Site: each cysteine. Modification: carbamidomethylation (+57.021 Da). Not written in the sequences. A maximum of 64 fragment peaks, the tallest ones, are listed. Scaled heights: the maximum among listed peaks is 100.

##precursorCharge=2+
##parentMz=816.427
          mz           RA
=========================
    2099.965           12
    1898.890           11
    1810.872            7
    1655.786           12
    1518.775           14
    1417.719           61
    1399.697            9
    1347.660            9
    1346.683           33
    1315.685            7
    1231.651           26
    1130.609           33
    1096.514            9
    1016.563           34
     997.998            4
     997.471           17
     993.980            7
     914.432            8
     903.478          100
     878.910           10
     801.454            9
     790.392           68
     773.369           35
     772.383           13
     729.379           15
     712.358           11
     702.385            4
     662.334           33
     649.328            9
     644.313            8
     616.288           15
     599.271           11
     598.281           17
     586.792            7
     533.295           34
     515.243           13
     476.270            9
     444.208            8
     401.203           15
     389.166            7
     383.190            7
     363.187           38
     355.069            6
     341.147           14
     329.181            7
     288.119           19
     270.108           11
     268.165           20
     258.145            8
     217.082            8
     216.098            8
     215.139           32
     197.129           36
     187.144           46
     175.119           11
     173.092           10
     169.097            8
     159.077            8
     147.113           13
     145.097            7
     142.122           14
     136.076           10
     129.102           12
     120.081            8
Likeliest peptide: ITADTNLIQEGISEK - 99%
Molecular formula: C69H118N18O27
Monoisotopic mass: 1630.8414 Da
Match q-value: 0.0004
Fragment assignments:
129.10	y1-H2O+
145.10	int. TA-CO
147.11	y1+
173.09	int. TA
187.14	a2+
197.13	b2-H2O+
215.14	b2+
216.10	int. TN
217.08	int. DT
258.15	y2-H2O+
268.17	b3-H2O+
270.11	int. TAD-H2O
288.12	int. TAD
329.18	int. TNL
363.19	y3+
383.19	b4-H2O+
389.17	int. TADT
401.20	b4+
444.21	int. DTNL
476.27	y4+
533.30	y5+
598.28	b6-H2O+
599.27	b6-NH3+
616.29	b6+
662.33	y6+
712.36	b7-NH3+
729.38	b7+
772.38	y7-H2O+
773.37	y7-NH3+
790.39	y7+
903.48	y8+
1016.56	y9+
1130.61	y10+
1231.65	y11+
1346.68	y12+
1399.70	y13-H2O+
1417.72	y13+
1518.78	y14+

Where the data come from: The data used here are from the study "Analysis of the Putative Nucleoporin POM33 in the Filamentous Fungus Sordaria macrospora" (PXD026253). Material from Sordaria macrospora was analysed. Conditions of this sample: material: mycelium; medium: biomalt maize medium (BMM), liquid; time: 3 days growth; extract: anti-TagRFP-T pulldown, in-gel tryptic digest. Digestion protease: trypsin. The spectra were recorded on Q Exactive HF. Multiply charged fragments may be listed at their singly charged m/z, since the data were charge-deconvoluted.